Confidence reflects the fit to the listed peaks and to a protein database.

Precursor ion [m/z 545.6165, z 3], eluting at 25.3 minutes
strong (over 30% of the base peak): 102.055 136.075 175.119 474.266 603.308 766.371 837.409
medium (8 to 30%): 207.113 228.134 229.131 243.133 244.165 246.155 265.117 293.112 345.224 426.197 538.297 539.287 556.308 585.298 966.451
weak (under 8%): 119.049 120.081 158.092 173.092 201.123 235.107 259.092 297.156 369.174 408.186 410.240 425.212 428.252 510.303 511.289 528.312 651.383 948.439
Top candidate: QSLGGLIEAYEEVAR
Confidence in the match: almost certain
Matched intensity: 88% | Residues whose order the peaks leave open: Q1-L6
Assignments: 175.119 [y1], 246.155 [y2], 345.224 [y3], 474.266 [y4], 603.308 [y5], 766.371 [y6], 837.409 [y7], 966.451 [y8], 556.308 [b6], 158.092 [y1-17], 229.131 [y2-17], 585.298 [y5-18], 948.439 [y8-18], 369.174 [b4-17], 425.212 [b5-18], 426.197 [b5-17], 538.297 [b6-18], 651.383 [b7-18], 528.312 [a6], 201.123 [internal-SL], 207.113 [internal-AY-28], 228.134 [internal-LGG], 235.107 [internal-AY], 243.133 [internal-IE], 259.092 [internal-EE], 265.117 [internal-YE-28], 293.112 [internal-YE], 102.055 [imm E], 136.075 [imm Y]

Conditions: Protease: trypsin. Instrument used: Q Exactive HF. Fragmentation used: HCD.